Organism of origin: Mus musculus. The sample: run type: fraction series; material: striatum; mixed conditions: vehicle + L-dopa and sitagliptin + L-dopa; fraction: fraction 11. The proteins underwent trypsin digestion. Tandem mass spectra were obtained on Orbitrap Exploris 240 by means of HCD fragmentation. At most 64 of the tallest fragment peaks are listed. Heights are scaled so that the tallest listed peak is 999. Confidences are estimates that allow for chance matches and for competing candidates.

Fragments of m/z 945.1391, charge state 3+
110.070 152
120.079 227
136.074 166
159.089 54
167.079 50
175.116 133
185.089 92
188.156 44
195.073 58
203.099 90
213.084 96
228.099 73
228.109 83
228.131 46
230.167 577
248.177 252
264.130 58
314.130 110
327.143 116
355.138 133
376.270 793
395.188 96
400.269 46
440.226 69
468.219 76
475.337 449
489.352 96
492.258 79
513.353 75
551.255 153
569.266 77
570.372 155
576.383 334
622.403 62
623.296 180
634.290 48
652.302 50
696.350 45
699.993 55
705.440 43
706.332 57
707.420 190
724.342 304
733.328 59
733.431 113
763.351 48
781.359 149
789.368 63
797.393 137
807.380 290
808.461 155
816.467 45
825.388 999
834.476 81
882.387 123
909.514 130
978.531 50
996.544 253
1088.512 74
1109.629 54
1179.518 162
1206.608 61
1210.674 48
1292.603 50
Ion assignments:
- y1 +K[TMT6plex], 376.270
- y2 +V, 475.337
- y3 +T, 576.383
- y4 +M, 707.420
- y5 +T, 808.461
- y6 +T, 909.514
- y7 +S, 996.544
- y8 +I, 1109.629
- y9 +T, 1210.674
- b2 +[TMT6plex]-DF, 492.258
- b3 +M, 623.296
- b4 +T, 724.342
- b5 +T, 825.388
- b8 +PPC[Carbamidomethyl], 1179.518
- b9 +I, 1292.603
- y7-18, 978.531
- b4-18, 706.332
- b5-18, 807.380
- a4, 696.350
- a5, 797.393
- TT-18 internal, 185.089
- TT internal, 203.099
- PPC[Carbamidomethyl] internal, 355.138
- PPC[Carbamidomethyl]I internal, 468.219
- PPC[Carbamidomethyl]IT internal, 569.266
- imm F, 120.079
- intact tag, 230.167
Ranking: {"[TMT6plex]-DFMTTPPC[Carbamidomethyl]ITTETISTTMTVK[TMT6plex]": "99%"}
Elemental formula: C117[13C]8H207N25[15N]2O40S3
Cleavages seen: 15 of 20
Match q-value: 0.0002
From protein: Erythrocyte protein band 4.1-like 1 (Epb41l1, B6ZHC4)
Organism: Mus musculus